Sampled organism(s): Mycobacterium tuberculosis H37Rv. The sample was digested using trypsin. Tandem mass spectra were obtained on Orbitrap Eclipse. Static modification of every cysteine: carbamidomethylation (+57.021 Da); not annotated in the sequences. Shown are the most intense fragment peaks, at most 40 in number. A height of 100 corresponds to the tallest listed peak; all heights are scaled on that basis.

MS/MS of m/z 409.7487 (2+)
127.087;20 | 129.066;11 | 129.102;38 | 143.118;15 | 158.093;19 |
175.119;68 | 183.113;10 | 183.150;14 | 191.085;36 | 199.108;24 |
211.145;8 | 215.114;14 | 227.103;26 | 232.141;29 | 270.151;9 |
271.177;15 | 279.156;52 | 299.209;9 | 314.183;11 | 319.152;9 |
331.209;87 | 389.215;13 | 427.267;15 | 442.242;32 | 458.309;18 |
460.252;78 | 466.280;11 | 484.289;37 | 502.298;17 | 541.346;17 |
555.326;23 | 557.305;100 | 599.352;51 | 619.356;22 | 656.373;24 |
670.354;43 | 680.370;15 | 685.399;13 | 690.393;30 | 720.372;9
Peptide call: KAFSPIR - 98%
Share of listed intensity explained: 16% | Species: Mycobacterium tuberculosis | Neutral mass: 817.483 Da
Marked peaks:
| m/z | ion |
|---|---|
| 158.093 | y1-NH3 |
| 175.119 | y1 |
| 183.113 | b2-NH3 |
| 271.177 | y2-NH3 |
| 314.183 | b6-NH3 2+ |
| 619.356 | y5 |
| 690.393 | y6 |